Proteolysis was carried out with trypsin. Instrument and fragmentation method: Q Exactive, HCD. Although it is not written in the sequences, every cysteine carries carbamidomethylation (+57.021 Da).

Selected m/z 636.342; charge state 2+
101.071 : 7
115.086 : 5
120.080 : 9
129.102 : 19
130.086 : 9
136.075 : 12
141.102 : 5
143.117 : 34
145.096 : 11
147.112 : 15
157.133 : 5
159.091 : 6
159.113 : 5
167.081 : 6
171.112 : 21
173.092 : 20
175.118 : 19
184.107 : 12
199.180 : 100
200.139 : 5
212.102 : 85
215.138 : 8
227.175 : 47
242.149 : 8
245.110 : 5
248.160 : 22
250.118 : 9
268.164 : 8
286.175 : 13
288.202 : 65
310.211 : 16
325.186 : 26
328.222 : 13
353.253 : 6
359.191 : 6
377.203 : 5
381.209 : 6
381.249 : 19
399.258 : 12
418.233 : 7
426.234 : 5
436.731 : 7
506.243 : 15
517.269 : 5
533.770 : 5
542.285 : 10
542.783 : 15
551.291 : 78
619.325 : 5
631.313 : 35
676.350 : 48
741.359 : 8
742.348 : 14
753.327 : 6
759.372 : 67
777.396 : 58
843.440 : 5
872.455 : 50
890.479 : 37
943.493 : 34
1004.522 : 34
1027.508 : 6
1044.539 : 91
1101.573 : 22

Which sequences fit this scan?
VAPNLTGIEQ[Deamidated]TK
Posterior probability: 99%
Other candidates: none found

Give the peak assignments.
{"129.102": "y_1-H2O", "130.086": "y_1-NH3", "143.117": "a_2", "147.112": "y_1", "171.112": "b_2", "248.160": "y_2", "268.164": "b_3", "325.186": "int(PNL)", "359.191": "y_3-H2O", "377.203": "y_3", "426.234": "int(PNLT)", "506.243": "y_4", "542.285": "y_10-H2O^2", "542.783": "y_10-NH3^2", "551.291": "y_10^2", "619.325": "y_5", "676.350": "y_6", "777.396": "y_7", "890.479": "y_8", "1004.522": "y_9", "1101.573": "y_10"}

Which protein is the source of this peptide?
Calcium-regulated actin-bundling protein (abpB, P24005, Dictyostelium discoideum), residues 6 to 17.

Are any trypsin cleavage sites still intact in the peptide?
Missed cleavages: none.

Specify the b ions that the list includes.
b2 and b3.

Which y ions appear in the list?
y1, y2, y3, y4, y5, y6, y7, y8, y9 and y10.